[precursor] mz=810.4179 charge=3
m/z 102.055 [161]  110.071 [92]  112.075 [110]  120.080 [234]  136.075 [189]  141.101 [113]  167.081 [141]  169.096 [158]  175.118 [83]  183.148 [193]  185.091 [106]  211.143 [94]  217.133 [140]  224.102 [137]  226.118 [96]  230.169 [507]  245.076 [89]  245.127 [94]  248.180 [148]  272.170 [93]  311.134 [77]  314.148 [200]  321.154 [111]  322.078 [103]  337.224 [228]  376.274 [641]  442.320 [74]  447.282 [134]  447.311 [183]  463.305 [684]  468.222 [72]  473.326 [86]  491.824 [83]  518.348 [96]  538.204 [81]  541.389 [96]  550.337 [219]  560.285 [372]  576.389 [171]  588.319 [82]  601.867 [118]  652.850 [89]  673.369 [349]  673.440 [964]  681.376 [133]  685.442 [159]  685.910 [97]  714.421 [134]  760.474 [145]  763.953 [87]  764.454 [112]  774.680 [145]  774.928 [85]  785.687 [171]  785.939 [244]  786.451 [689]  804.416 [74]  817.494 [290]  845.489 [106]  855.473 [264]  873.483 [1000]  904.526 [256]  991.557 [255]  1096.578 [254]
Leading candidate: (tmt)-SQDLLSPGS(ph)PFSSGSPLSK(tmt)
Chance of being right: 98%
Modified residues: a TMT 6/10/11-plex tag on the N-terminus, phosphorylation on S9 and a TMT 6/10/11-plex tag on K19; Elemental formula: C98[13C]8H172N23[15N]2O37P; Calculated monoisotopic mass: 2428.2293 Da; Cleavages seen: 12 of 18; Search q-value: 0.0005; Protein match: LOW QUALITY PROTEIN: hyccin 2 (LOC100534965, A0AC58GTF4); Neutral mass: 2428.232 Da; Residues whose order the peaks leave open: S1-D3, P7-F11
Ion assignments: 120.08 = imm. F, 167.08 = int(SP-H2O), 183.15 = int(PL-CO), 185.09 = int(SP), 211.14 = int(PL), 217.13 = int(PF-CO), 230.17 = cleaved tag, 245.13 = int(PF), 322.08 = int(PGS(ph)), 337.22 = y4^2+, 376.27 = y1, 463.31 = y2, 560.29 = b3, 576.39 = y3, 652.85 = y11-H3PO4^2+, 673.37 = b4, 673.44 = y4, 760.47 = y5, 786.45 = b5, 804.42 = precursor-H2O^3+, 817.49 = y6, 845.49 = a6, 855.47 = b6-H2O, 873.48 = b6, 904.53 = y7, 991.56 = y8, 1096.58 = b9-H3PO4

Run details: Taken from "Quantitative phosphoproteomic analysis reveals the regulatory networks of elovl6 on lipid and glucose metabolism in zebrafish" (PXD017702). The sample under study is from Danio rerio. Sample details: material: liver; extract: IMAC phosphopeptide enrichment; tmt mix: wild type and elovl6 knockout livers. Digestion: trypsin. Fragmentation was carried out by HCD, with Q Exactive Plus as the instrument.